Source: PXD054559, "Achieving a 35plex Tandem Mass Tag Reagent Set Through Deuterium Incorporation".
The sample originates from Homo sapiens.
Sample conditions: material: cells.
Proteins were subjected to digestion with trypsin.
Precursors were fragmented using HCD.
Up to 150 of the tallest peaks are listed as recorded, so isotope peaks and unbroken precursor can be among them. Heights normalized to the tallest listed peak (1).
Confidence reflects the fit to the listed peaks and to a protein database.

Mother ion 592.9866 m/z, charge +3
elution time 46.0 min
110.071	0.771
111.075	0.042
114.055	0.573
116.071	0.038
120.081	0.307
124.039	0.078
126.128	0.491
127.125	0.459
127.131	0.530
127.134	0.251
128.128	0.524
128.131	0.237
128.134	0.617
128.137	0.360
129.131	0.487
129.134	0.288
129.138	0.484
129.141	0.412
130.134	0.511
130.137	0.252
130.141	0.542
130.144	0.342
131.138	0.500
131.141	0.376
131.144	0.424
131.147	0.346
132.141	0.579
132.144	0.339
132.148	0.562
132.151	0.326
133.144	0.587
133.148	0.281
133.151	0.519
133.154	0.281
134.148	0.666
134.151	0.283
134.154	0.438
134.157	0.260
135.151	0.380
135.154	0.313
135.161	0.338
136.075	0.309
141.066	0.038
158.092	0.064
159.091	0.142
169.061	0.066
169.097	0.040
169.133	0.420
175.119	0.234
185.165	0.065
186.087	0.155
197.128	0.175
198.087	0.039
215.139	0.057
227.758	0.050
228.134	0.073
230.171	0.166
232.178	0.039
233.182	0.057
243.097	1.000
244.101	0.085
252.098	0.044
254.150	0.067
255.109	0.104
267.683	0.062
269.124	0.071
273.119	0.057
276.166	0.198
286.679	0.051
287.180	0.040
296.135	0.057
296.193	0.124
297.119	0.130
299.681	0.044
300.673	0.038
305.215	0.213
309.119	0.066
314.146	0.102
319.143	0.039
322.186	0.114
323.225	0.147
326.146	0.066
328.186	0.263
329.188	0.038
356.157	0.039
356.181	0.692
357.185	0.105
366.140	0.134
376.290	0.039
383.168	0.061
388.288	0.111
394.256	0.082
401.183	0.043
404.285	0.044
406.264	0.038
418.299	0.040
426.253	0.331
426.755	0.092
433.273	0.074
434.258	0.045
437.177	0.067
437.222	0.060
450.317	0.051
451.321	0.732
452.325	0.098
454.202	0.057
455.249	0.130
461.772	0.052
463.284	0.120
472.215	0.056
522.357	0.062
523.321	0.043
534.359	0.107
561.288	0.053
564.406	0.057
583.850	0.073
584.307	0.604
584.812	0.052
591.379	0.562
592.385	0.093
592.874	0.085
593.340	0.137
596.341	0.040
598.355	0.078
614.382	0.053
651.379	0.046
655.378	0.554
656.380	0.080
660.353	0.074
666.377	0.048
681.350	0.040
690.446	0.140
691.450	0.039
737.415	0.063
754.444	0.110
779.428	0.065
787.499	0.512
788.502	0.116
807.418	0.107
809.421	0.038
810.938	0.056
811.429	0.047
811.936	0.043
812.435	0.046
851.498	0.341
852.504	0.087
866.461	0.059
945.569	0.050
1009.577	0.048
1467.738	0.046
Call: [Acetyl]-AELVQGQSAPVGM[Oxidation]K[TMTpro] - confident, 99%
Mods: acetylation on the N-terminus, oxidation on M13 and a TMTpro tag on K14
Mass error: -1.8 ppm
Explained intensity: 74%
Cleavages seen: 10 of 13
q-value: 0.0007
Protein: Far upstream element-binding protein 3 (FUBP3, Q96I24)
Residues: 2-15
Species: Homo sapiens
Measured neutral mass: 1775.938 Da
Annotated peaks: 114.06 b1, 126.13 tag reporter, 127.13 tag reporter, 127.13 tag reporter, 127.13 tag reporter, 128.13 tag reporter, 128.13 tag reporter, 128.13 tag reporter, 128.14 tag reporter, 129.13 tag reporter, 129.13 tag reporter, 129.14 tag reporter, 129.14 tag reporter, 130.13 tag reporter, 130.14 tag reporter, 130.14 tag reporter, 130.14 tag reporter, 131.14 tag reporter, 131.14 tag reporter, 131.14 tag reporter, 131.15 tag reporter, 132.14 tag reporter, 132.14 tag reporter, 132.15 tag reporter, 132.15 tag reporter, 133.14 tag reporter, 133.15 tag reporter, 133.15 tag reporter, 133.15 tag reporter, 134.15 tag reporter, 134.15 tag reporter, 134.15 tag reporter, 134.16 tag reporter, 135.15 tag reporter, 135.15 tag reporter, 135.16 tag reporter, 243.10 b2, 244.10 b2 isotope, 254.15 int. PVG, 255.11 int. GQS-18, 267.68 y2-64^2+, 273.12 int. GQS, 299.68 y2^2+, 305.22 whole tag, 314.15 int. QGQ, 356.18 b3, 357.19 b3 isotope, 394.26 y5-64^2+, 401.18 int. PVGM[Oxidation], 426.25 y5^2+, 426.76 y5^2+ isotope, 451.32 y1, 452.33 y1 isotope, 455.25 b4, 461.77 y6^2+, 534.36 y2-64, 591.38 y3-64, 592.39 y3-64 isotope, 598.36 y2, 655.38 y3, 656.38 y3 isotope, 690.45 y4-64, 691.45 y4-64 isotope, 737.42 y4-17, 754.44 y4, 787.50 y5-64, 788.50 y5-64 isotope, 851.50 y5, 852.50 y5 isotope, 945.57 y7-64